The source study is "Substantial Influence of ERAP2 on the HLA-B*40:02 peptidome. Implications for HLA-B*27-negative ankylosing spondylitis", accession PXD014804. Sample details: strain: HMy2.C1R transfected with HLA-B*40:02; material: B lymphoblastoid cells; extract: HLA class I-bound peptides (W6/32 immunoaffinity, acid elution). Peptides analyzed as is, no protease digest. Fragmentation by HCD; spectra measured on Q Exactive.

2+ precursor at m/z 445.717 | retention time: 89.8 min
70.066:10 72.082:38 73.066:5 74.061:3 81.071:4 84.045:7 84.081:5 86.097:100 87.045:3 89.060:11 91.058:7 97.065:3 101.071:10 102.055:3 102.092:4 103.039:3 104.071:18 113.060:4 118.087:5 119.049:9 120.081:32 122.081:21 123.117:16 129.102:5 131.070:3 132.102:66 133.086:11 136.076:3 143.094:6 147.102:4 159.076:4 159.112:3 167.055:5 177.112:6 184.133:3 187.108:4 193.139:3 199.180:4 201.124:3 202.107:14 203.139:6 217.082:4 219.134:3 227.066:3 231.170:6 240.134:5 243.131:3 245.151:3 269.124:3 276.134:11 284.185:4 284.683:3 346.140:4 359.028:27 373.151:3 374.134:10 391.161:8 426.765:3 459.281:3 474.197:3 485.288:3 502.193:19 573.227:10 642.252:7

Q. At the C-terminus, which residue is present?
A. Leucine or isoleucine, symbol L/I.

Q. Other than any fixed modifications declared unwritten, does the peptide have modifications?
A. Yes. Reportable: cyclisation to pyroglutamate on the N-terminus.

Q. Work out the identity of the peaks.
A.
* 132.102 = y1
* 231.170 = y2
* 227.066 = b2
* 374.134 = b3
* 502.193 = b4
* 573.227 = b5
* 642.252 = b6-H2O
* 84.045 = a1
* 346.140 = a3
* 474.197 = a4
* 159.076 = AS internal
* 159.112 = SV-CO internal
* 187.108 = SV internal
* 276.134 = FQ internal
* 391.161 = DFQ internal
* 72.082 = immonium V
* 86.097 = immonium L/I
* 101.071 = immonium Q
* 120.081 = immonium F

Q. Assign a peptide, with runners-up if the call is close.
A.
1. (pyro)-QDFQASVL, very high, 99%

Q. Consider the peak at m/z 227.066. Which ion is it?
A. Assignment for m/z 227.066: b2, i.e. the first 2 residues (QD), charge 1+.